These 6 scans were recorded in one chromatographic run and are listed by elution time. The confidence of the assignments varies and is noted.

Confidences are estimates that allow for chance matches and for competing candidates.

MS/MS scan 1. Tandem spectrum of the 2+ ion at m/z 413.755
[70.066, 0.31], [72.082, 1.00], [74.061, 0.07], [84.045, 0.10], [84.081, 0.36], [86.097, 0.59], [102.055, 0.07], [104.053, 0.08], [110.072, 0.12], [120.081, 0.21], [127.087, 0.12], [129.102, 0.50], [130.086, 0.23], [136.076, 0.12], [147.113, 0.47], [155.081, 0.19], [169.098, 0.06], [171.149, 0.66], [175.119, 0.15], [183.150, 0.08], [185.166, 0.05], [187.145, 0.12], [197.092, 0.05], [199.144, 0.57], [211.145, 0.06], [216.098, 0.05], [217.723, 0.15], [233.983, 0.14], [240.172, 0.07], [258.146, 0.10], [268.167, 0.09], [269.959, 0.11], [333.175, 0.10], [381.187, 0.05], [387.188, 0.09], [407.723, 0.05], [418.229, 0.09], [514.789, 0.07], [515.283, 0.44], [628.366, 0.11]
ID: VVIPPSSK (0.95)
Residues the ladder does not order: P5-S7
Annotated peaks: 147.113 -> y1; 418.229 -> y4; 515.283 -> y5; 258.146 -> y5++; 628.366 -> y6; 199.144 -> b2; 129.102 -> y1-H2O; 130.086 -> y1-NH3; 171.149 -> a2; 183.150 -> internal-IP-CO; 211.145 -> internal-IP; 70.066 -> imm(P); 72.082 -> imm(V); 84.081 -> imm(K-NH3); 86.097 -> imm(L/I)

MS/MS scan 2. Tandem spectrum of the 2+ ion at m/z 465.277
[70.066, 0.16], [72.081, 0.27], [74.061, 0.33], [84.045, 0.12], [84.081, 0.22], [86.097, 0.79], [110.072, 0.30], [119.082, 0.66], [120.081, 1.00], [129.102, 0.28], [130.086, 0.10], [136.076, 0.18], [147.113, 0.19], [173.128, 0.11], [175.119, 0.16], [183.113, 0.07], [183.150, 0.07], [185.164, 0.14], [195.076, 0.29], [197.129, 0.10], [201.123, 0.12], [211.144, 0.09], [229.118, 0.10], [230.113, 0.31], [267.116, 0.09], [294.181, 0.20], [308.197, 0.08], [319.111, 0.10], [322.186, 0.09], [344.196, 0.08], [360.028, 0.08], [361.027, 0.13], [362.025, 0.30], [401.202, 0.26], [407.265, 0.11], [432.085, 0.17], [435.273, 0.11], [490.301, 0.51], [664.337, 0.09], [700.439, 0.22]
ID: TQPLPVFK (0.98)
Residues the ladder does not order: T1-Q2, P3-L4, P5-V6
Annotated peaks: 147.113 -> y1; 294.181 -> y2; 490.301 -> y4; 700.439 -> y6; 230.113 -> b2; 129.102 -> y1-H2O; 130.086 -> y1-NH3; 74.061 -> a1; 183.150 -> internal-PL-CO; 197.129 -> internal-PV; 211.144 -> internal-PL; 308.197 -> internal-PLP; 344.196 -> internal-PVF; 407.265 -> internal-PLPV; 70.066 -> imm(P); 72.081 -> imm(V); 84.045 -> imm(Q-NH3); 84.081 -> imm(K-NH3); 86.097 -> imm(L/I); 120.081 -> imm(F)

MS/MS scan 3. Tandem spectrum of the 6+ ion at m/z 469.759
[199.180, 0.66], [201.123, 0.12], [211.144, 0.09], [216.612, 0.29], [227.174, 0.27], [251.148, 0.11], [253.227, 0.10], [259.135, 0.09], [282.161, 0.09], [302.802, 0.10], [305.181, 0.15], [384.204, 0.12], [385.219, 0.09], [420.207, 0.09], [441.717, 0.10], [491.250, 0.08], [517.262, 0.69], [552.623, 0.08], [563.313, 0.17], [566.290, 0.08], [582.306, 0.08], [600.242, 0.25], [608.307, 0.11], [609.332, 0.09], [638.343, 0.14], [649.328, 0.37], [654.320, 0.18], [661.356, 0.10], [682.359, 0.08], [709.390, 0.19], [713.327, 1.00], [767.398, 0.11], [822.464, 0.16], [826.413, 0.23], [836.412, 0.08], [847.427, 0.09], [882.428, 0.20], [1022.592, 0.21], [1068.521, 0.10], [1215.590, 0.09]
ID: LLKPTWVNHNGKPIFSVDIHPDGTK (0.90)
Residues the ladder does not order: K3-I14, G23-K25
Annotated peaks: 305.181 -> y3; 420.207 -> y4; 517.262 -> y5; 259.135 -> y5++; 654.320 -> y6; 767.398 -> y7; 384.204 -> y7++; 882.428 -> y8; 441.717 -> y8++; 491.250 -> y9++; 1068.521 -> y10; 1215.590 -> y11; 608.307 -> y11++; 227.174 -> b2; 199.180 -> a2; 211.144 -> internal-PI; 251.148 -> internal-IH

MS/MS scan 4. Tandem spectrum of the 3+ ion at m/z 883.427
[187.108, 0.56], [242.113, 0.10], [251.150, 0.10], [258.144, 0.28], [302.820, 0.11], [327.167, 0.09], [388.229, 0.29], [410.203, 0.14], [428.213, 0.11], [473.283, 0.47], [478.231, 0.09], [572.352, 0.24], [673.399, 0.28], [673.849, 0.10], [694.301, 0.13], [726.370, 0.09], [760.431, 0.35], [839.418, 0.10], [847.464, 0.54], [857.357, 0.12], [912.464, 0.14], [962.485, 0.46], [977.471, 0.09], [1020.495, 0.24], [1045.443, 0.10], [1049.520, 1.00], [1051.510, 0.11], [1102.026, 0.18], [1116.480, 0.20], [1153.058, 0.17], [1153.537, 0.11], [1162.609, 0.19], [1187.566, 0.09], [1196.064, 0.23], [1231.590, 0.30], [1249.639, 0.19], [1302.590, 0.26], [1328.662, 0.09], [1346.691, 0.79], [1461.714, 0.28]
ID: SVASTYSEFSKDPSLSDSSTVGLQR (0.99)
Residues the ladder does not order: S1-V2, S4-T5, S7-E8, F9-K11, G22-R25
Annotated peaks: 473.283 -> y4; 572.352 -> y5; 673.399 -> y6; 760.431 -> y7; 847.464 -> y8; 962.485 -> y9; 1049.520 -> y10; 1162.609 -> y11; 1249.639 -> y12; 1346.691 -> y13; 673.849 -> y13++; 1461.714 -> y14; 912.464 -> y17++; 1020.495 -> y19++; 1102.026 -> y20++; 1196.064 -> y22++; 1231.590 -> y23++; 187.108 -> b2; 258.144 -> b3; 1187.566 -> b11; 1302.590 -> b12; 327.167 -> b4-H2O; 428.213 -> b5-H2O; 478.231 -> internal-FSKD

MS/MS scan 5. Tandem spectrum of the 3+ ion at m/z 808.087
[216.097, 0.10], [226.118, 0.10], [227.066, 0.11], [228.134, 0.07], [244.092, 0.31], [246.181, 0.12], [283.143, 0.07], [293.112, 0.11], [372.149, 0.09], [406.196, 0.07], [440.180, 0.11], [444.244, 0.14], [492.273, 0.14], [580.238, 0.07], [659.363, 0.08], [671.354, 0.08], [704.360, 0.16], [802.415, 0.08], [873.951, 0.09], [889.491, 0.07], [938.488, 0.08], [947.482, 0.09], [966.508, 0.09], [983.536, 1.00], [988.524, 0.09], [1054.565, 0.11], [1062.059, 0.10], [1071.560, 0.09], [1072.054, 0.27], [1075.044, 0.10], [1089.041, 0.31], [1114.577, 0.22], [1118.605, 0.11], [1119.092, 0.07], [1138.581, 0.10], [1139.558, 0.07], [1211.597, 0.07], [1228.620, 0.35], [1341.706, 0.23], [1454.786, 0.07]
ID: DAQSNAARDFVNYLVRINEVK (0.60)
Annotated peaks: 246.181 -> y2; 1054.565 -> y18++; 1118.605 -> y19++; 1089.041 -> b19++; 1138.581 -> b20++; 802.415 -> p-NH3+++

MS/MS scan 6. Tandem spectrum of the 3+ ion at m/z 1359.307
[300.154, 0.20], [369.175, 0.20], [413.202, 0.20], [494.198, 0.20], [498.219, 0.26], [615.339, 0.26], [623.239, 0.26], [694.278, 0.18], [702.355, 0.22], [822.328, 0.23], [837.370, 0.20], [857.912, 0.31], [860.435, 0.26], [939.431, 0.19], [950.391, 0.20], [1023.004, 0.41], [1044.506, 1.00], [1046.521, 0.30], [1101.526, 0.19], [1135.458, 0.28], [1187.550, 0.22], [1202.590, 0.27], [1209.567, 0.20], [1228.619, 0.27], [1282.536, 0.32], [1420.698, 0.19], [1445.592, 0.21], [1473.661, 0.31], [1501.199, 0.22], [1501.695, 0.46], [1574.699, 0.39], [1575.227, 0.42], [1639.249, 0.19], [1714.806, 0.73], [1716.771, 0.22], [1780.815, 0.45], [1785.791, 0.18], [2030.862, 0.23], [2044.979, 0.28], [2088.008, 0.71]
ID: ADLSEPSVEFGTNDNLGEIPLYPAHEAYWGTSPEELK (0.90)
Residues the ladder does not order: A1-L3, S4-E5, P6-V8, E9-F10, G11-I19, P20-L21, P23-A27, G30-T31, P33-K37
Annotated peaks: 615.339 -> y5; 702.355 -> y6; 860.435 -> y8; 1046.521 -> y9; 1209.567 -> y10; 1714.806 -> y15; 857.912 -> y15++; 939.431 -> y16++; 2088.008 -> y18; 1044.506 -> y18++; 1501.199 -> y27++; 1639.249 -> y29++; 1780.815 -> y32++; 300.154 -> b3; 369.175 -> b4-H2O; 498.219 -> b5-H2O; 1445.592 -> b14-NH3; 413.202 -> internal-EPSV; 1501.695 -> y27++ isotope

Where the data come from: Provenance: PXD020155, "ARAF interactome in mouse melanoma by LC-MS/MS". The sample analysed here came from Mus musculus. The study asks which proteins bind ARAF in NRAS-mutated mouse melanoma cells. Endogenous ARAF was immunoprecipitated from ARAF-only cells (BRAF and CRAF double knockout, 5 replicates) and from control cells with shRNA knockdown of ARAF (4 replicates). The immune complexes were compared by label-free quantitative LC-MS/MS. Sample details: strain: NRAS-mutated mouse melanoma cells; material: cultured melanoma cells; medium: HAM F-12 with 10% fetal bovine serum; extract: anti-ARAF immunoprecipitation, on-bead tryptic digest. Cleavage enzyme: trypsin. Which instrument and fragmentation? Q Exactive HF-X and HCD.